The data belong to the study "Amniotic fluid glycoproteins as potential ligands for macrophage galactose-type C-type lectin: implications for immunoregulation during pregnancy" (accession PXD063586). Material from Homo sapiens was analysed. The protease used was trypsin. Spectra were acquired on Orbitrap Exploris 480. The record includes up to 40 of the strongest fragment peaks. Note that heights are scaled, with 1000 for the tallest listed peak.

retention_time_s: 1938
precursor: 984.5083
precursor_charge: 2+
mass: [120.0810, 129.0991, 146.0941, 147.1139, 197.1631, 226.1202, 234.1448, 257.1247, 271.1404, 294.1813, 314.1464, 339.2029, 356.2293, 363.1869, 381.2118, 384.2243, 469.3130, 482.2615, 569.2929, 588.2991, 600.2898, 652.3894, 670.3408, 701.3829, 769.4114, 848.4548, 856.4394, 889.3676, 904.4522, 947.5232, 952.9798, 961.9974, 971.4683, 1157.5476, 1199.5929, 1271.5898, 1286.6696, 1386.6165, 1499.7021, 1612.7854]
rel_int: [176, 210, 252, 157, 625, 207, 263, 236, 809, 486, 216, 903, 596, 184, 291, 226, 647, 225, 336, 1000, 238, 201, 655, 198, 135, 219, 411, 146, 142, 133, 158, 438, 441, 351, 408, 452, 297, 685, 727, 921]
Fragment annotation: y1 147.1139, y2 234.1448, y3 381.2118, y4 482.2615, y5 569.2929, y6 670.3408, y7 769.4114, y8 856.4394, y9 971.4683, y10 1157.5476, y11 1271.5898, y12 1386.6165, y13 1499.7021, y14 1612.7854, b3 356.2293, b4 469.3130, b3-NH3 339.2029, imm. F 120.0810
Call: NLKLLDNWDSVTSTFSK
Probability correct: 0.99
Modifications: none
Chemical formula: C88H138N22O29
Monoisotopic mass: 1967.0000 Da
Cleavages seen: 14 of 16
Protein's organism: Homo sapiens
Observed mass: 1967.002 Da
Specificity: one end was not made by the enzyme
Stretches of unproven order: N1-K3